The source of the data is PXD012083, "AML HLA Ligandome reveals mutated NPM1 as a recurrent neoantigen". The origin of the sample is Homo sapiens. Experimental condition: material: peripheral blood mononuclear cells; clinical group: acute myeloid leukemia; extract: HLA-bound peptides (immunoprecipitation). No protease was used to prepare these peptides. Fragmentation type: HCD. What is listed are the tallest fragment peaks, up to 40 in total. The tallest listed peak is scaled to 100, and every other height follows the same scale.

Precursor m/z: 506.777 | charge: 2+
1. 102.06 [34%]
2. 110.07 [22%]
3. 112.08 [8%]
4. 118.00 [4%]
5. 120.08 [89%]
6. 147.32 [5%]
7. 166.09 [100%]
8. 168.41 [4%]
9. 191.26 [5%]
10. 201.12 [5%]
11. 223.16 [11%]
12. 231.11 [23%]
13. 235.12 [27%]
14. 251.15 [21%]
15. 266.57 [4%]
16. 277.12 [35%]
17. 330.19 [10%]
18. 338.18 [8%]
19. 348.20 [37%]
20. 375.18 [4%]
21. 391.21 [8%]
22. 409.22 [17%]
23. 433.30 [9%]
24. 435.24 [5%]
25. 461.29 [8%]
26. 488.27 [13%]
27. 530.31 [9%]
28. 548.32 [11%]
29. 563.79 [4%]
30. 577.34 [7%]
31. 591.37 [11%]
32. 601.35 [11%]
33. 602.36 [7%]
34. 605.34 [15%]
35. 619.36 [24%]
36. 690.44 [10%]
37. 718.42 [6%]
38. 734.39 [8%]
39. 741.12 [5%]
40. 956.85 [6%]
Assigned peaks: 166.09 -> y1; 348.20 -> b3; 461.29 -> b4; 548.32 -> b5; 619.36 -> b6; 718.42 -> b7; 277.12 -> y2-H2O; 330.19 -> b3-H2O; 530.31 -> b5-H2O; 601.35 -> b6-H2O; 433.30 -> a4; 591.37 -> a6; 223.16 -> HL-CO internal; 235.12 -> PH internal; 251.15 -> HL internal; 338.18 -> HLS internal; 409.22 -> HLSA internal; 435.24 -> PHLS internal; 605.34 -> PHLSAV internal; 102.06 -> Imm-E; 110.07 -> Imm-H; 120.08 -> Imm-F
Top hit: LPHLSAVEF
Posterior probability: 98%
Elemental formula: C48H73N11O13
Matched intensity: 80%
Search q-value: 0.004
Protein: Pantetheinase (VNN1, O95497)
Order taken from the database: L1-H3